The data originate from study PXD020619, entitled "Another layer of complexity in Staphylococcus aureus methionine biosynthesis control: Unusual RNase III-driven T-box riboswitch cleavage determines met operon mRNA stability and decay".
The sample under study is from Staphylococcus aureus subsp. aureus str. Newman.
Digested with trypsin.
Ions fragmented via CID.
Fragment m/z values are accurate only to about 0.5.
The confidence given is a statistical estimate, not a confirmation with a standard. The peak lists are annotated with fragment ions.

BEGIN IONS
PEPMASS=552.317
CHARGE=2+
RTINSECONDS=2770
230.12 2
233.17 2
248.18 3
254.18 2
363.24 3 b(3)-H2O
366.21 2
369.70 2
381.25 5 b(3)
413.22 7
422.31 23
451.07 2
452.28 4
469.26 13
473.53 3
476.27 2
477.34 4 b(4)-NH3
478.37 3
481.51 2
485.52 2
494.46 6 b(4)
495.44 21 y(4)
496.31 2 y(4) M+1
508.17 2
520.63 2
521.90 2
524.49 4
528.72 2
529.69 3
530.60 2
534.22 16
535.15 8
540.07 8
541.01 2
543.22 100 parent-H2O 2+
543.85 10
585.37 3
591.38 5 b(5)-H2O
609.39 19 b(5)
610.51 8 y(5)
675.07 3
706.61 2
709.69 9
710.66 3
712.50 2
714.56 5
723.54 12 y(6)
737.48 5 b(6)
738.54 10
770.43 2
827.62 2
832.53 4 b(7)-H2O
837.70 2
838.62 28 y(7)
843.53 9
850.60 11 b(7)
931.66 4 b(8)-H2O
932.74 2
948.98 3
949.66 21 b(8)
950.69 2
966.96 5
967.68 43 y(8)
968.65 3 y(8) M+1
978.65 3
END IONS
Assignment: K[+8.0142]EDIDQLVK[+8.0142]
Assignment confidence: 99%
Theoretical neutral mass: 1102.6205 Da; Backbone bonds with an ion: 8 of 8; Residues whose order the peaks leave open: none